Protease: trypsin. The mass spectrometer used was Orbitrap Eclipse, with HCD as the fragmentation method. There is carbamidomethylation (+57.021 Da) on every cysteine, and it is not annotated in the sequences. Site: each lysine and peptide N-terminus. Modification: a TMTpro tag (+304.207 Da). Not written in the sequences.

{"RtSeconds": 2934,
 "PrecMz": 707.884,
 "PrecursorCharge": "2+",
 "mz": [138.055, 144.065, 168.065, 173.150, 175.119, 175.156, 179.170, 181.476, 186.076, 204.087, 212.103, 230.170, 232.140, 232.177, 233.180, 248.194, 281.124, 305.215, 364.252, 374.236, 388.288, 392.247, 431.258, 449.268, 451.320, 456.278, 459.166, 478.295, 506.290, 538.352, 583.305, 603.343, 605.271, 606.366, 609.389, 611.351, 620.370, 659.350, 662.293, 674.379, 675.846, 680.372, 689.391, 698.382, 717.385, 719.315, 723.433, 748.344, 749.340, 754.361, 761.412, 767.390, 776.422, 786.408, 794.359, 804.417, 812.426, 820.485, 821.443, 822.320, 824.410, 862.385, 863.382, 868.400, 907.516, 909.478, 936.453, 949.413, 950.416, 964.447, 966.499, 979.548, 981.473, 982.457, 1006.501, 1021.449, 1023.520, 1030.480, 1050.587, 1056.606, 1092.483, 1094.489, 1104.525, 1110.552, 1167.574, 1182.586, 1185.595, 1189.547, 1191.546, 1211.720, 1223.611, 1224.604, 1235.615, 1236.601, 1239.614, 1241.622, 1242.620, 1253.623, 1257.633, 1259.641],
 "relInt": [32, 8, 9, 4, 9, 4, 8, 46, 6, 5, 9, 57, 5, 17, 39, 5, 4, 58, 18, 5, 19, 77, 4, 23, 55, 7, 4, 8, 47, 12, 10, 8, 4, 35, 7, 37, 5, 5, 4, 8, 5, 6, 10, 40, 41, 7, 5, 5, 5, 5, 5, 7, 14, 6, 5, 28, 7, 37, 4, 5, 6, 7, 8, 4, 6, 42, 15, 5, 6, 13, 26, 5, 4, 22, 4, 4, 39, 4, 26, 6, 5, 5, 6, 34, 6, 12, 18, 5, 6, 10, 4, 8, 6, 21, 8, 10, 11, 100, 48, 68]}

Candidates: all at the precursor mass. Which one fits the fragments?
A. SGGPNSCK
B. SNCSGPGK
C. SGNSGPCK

A
How many b and y ions match? 14 for A, 6 for B and 8 for C.

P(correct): 99%
Matched peaks:
212.10	int. GGP
305.22	cleaved tag
364.25	a1
392.25	b1
431.26	b2-18
449.27	b2
451.32	y1
459.17	int. PNSC
478.30	a3
506.29	b3
603.34	b4
611.35	y2
680.37	y3-18
689.39	a5
698.38	y3
717.39	b5
776.42	a6
786.41	b6-18
804.42	b6
812.43	y4
909.48	y5
936.45	a7
964.45	b7
966.50	y6
1006.50	y7-17
1023.52	y7